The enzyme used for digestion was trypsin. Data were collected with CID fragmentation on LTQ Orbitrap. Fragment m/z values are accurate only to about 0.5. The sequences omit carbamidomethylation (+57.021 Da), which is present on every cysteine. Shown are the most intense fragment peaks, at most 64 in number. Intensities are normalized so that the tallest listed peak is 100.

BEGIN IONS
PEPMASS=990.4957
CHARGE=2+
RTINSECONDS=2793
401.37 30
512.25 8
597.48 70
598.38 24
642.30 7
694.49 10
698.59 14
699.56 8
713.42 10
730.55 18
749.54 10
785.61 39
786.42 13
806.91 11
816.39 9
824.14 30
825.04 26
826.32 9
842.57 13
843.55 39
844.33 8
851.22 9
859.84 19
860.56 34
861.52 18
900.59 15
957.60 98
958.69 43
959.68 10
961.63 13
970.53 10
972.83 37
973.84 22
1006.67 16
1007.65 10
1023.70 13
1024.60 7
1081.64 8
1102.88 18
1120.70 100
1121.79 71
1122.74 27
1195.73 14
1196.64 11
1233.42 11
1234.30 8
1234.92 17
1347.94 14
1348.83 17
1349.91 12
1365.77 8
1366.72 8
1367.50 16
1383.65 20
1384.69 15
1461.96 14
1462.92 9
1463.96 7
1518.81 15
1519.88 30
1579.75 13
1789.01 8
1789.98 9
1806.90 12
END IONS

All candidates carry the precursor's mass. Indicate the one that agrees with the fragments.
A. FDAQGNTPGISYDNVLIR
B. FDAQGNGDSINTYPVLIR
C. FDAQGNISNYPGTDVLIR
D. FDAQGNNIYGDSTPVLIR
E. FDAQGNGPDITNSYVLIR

D fits best. How many b and y ions match? 8 for A, 10 for B, 9 for C, 18 for D and 8 for E.

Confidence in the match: 0.99
Assigned peaks: 1120.70 -> y10 | 957.60 -> y9 | 1121.79 -> y10 iso1 | 597.48 -> y5 | 958.69 -> y9 iso1 | 785.61 -> y7 | 843.55 -> b8-17 | 860.56 -> b8 | 824.14 -> y15(2+) | 401.37 -> y3 | 598.38 -> y5 iso1 | 1383.65 -> b13 | 861.52 -> b8 iso1 | 1384.69 -> b13 iso1 | 900.59 -> y8 | 1518.81 -> y14 | 1347.94 -> y12 | 698.59 -> y6 | 1461.96 -> y13 | 842.57 -> b8-18 | 1579.75 -> b15 | 786.42 -> y7 iso1 | 1462.92 -> y13 iso1 | 1789.98 -> b17-17 iso1 | 1366.72 -> b13-17 | 699.56 -> y6 iso1 | 1365.77 -> b13-18 | 1789.01 -> b17-17